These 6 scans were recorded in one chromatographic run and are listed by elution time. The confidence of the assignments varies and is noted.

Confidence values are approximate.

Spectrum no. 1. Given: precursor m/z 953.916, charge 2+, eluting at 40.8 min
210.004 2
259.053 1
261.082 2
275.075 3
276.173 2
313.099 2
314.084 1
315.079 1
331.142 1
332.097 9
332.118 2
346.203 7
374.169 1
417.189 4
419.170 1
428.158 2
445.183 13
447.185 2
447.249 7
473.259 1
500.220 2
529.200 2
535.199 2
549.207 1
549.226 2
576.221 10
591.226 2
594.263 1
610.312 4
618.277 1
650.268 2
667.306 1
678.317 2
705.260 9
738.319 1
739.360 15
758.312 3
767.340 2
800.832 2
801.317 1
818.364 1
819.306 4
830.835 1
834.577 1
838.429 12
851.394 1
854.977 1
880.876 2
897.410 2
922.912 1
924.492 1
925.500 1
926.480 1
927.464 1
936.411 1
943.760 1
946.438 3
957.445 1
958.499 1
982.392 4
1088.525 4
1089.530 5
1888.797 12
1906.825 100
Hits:
  NC[Carbamidomethyl]GLMENYSVEYTAQK: 0.99
PTMs: carbamidomethylation on C2; Bonds covered: 12 of 15; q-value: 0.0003; Precursor neutral mass: 1905.817 Da; Termini: one end was not made by the enzyme
Peak labels: 346.203 = y3 | 447.249 = y4 | 610.312 = y5 | 739.360 = y6 | 838.429 = y7 | 1088.525 = y9 | 275.075 = b2 | 332.097 = b3 | 445.183 = b4 | 576.221 = b5 | 705.260 = b6 | 819.306 = b7 | 982.392 = b8 | 314.084 = b3-H2O | 315.079 = b3-NH3 | 428.158 = b4-NH3 | 801.317 = b7-H2O | 417.189 = a4 | 1906.825 = parent | 331.142 = int C[Carbamidomethyl]GL | 374.169 = int LME | 1089.530 = y9 iso1

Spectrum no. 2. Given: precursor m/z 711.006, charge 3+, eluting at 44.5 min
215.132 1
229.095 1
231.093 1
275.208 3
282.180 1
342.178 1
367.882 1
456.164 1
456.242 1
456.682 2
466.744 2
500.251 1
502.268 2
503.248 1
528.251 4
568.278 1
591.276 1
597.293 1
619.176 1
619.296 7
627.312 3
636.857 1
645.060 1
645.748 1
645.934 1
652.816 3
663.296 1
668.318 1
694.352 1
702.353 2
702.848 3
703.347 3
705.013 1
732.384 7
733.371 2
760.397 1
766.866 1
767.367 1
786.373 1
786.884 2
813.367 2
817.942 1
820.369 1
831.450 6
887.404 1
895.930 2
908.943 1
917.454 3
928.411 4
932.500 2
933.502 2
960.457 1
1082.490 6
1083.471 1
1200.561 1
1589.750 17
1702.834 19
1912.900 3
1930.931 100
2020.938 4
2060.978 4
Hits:
  AEPMLGEVGEDATVINDDKK: 0.99
PTMs: none; Bonds covered: 13 of 19; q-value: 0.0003; Precursor neutral mass: 2129.996 Da; Termini: one end was not made by the enzyme
Peak labels: 275.208 = y2 | 619.296 = y5 | 732.384 = y6 | 831.450 = y7 | 932.500 = y8 | 466.744 = y8++ | 502.268 = y9++ | 652.816 = y12++ | 702.353 = y13++ | 766.866 = y14++ | 1589.750 = y15 | 1702.834 = y16 | 917.454 = y17++ | 1930.931 = y18 | 786.373 = y15-H2O++ | 908.943 = y17-NH3++ | 1912.900 = y18-H2O | 705.013 = parent-H2O+++ | 627.312 = int PMLGEV | 767.367 = y14++ iso1 | 933.502 = y8 iso1

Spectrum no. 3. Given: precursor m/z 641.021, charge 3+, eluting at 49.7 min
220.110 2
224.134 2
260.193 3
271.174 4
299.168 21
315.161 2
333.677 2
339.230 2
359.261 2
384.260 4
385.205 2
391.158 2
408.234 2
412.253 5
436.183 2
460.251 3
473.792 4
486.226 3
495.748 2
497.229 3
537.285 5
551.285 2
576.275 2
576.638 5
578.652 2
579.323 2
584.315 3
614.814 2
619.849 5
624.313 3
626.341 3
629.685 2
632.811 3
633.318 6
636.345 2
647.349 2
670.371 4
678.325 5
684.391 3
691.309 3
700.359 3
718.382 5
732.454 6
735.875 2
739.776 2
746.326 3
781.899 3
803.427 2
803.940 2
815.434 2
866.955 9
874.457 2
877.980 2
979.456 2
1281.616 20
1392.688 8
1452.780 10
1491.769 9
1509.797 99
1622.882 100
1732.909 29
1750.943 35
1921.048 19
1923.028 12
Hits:
  [Carbamidomethyl]-IQIGNTYEGRPIYVLK: 0.80
Precursor neutral mass: 1920.041 Da
Peak labels: 260.193 = y2 | 359.261 = y3 | 732.454 = y6 | 1452.780 = y12 | 1509.797 = y13 | 1622.882 = y14 | 1750.943 = y15 | 584.315 = y15+++ | 299.168 = b2 | 412.253 = b3 | 700.359 = b12++ | 781.899 = b13++ | 718.382 = y12-NH3++ | 1491.769 = y13-H2O | 803.427 = y14-NH3++ | 1732.909 = y15-H2O | 866.955 = y15-H2O++ | 271.174 = a2 | 384.260 = a3 | 1921.048 = parent | 436.183 = int GNTY

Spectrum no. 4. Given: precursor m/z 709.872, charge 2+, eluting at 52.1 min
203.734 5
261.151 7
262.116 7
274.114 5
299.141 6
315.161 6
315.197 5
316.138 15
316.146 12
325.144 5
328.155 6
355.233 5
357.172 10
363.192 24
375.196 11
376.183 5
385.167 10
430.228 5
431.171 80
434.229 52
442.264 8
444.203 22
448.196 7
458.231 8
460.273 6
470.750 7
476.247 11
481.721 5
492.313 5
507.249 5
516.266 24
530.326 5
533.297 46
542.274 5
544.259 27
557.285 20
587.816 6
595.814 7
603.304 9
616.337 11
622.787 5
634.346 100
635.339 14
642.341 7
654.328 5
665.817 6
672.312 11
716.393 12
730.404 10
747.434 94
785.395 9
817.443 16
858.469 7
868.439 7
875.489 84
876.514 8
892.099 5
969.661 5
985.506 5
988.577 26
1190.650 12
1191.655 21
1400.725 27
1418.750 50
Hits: no reliable match
Precursor neutral mass: 1417.729 Da

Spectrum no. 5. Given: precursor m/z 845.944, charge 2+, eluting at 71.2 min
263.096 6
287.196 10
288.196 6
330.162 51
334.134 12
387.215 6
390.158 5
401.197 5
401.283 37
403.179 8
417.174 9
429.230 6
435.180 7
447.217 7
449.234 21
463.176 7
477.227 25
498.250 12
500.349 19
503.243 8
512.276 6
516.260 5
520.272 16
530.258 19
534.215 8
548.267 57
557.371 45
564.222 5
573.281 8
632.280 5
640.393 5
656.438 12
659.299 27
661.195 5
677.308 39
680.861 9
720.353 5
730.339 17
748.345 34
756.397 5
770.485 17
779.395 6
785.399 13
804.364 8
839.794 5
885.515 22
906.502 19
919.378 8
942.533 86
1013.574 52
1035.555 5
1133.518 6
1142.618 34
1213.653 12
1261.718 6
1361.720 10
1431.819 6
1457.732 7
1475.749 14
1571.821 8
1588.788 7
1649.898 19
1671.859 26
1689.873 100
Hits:
  IDVTQVEPGKPFIFT: 0.40
Precursor neutral mass: 1689.873 Da
Peak labels: 906.502 = y8 | 1035.555 = y9 | 429.230 = b4 | 785.399 = b7 | 1571.821 = b14

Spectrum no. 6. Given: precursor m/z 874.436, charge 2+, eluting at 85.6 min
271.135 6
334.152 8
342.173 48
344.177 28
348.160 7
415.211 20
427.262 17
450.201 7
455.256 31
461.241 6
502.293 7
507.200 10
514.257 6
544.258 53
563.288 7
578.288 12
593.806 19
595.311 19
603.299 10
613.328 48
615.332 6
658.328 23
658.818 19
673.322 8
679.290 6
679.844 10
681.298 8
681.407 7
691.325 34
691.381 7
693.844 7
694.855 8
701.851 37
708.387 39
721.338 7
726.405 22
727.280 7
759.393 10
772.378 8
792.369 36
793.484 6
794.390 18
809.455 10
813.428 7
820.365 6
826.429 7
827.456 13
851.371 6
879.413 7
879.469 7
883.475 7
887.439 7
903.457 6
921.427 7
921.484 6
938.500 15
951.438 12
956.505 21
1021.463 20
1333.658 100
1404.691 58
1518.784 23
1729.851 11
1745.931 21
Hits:
  VNQIGTITETLDAIEM: 0.90
PTMs: none; Bonds covered: 7 of 15; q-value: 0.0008; Precursor neutral mass: 1746.857 Da; Termini: one end was not made by the enzyme
Peak labels: 691.325 = y6 | 792.369 = y7 | 921.427 = y8 | 342.173 = b3 | 455.256 = b4 | 613.328 = b6 | 726.405 = b7 | 827.456 = b8 | 956.505 = b9 | 673.322 = y6-H2O | 595.311 = b6-H2O | 708.387 = b7-H2O | 809.455 = b8-H2O | 938.500 = b9-H2O | 427.262 = a4 | 344.177 = int ITE

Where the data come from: Proteolysis was carried out with trypsin.